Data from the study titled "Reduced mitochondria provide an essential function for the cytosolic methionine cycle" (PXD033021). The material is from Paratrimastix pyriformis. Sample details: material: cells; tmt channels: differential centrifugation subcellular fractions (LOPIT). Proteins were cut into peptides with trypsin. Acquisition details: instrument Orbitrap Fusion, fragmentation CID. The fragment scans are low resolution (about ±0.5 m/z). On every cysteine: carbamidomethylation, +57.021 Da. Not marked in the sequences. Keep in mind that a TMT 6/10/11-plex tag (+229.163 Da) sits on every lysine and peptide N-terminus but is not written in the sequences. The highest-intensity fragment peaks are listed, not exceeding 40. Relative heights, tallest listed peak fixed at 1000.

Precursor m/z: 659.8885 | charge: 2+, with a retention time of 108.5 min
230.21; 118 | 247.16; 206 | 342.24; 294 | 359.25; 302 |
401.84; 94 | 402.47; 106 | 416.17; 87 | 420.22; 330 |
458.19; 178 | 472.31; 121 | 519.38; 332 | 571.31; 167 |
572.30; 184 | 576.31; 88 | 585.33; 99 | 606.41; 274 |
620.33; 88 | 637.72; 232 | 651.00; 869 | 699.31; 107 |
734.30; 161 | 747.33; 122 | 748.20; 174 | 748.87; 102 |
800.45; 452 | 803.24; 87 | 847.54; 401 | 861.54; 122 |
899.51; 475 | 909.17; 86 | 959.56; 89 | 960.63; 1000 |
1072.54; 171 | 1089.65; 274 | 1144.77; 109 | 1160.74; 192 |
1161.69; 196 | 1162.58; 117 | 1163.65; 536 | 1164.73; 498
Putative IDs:
* ADGFLAGVLAR [90%]
PTMs: only the fixed ones
Theoretical neutral mass: 1317.7608 Da
Cleavages seen: 5 of 10
Protein: E3 ubiquitin-protein ligase (PAPYR_5673, A0ABQ8UGX6)
Location: 5634-5644
Observed mass: 1317.762 Da
Order not shown by the fragments: A1-D2, G3-F4, L5-G7, L9-A10
Peak labels: 960.63: b8 | 651.00: parent-H2O^2+ | 359.25: y3 | 342.24: y3-NH3 | 458.19: y4 | 861.54: b7 | 1144.77: b10 | 699.31: y7 | 620.33: b4 | 416.17: b2